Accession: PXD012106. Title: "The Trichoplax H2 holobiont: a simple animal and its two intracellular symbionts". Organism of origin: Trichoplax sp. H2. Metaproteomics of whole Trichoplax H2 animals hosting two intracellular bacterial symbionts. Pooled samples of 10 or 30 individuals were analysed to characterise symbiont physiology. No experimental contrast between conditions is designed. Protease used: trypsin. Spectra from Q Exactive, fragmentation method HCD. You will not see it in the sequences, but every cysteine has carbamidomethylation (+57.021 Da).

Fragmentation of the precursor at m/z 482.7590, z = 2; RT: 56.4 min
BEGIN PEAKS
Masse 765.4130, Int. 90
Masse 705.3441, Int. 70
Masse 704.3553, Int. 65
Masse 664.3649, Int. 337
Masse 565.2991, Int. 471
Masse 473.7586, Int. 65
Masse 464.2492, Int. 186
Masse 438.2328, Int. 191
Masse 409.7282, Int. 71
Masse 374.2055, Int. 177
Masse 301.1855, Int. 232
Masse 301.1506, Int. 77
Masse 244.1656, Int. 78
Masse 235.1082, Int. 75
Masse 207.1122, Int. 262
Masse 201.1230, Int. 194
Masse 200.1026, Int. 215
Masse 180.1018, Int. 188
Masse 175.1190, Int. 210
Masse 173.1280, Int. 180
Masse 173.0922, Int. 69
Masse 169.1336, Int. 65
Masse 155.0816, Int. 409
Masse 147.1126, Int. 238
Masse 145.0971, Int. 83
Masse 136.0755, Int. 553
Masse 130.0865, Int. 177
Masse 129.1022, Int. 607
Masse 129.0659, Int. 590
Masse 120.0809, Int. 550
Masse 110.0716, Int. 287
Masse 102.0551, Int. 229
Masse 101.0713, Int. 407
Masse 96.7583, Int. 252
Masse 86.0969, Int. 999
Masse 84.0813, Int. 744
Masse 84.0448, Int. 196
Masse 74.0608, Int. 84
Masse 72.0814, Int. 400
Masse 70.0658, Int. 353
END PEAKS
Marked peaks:
- 70.0658: immonium P
- 72.0814: immonium V
- 74.0608: immonium T
- 84.0813: immonium K-17
- 101.0713: a2
- 129.0659: b2
- 129.1022: y1-18
- 130.0865: y1-17
- 136.0755: immonium Y
- 145.0971: int(AT-28)
- 147.1126: y1
- 155.0816: int(GP)
- 173.0922: int(AT)
- 173.1280: int(TV-28)
- 200.1026: b3
- 201.1230: int(TV)
- 244.1656: y2
- 301.1506: b4
- 301.1855: y3
- 374.2055: y7-18^2
- 409.7282: y8-18^2
- 438.2328: y9-18^2
- 464.2492: y4
- 565.2991: y5
- 664.3649: y6
- 765.4130: y7
Interpretation: AGATVTYGPK, probability 99%
Modifications: none
Share of listed intensity explained: 67%
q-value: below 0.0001
Precursor neutral mass: 963.503 Da
Residues the ladder does not order: A1-G2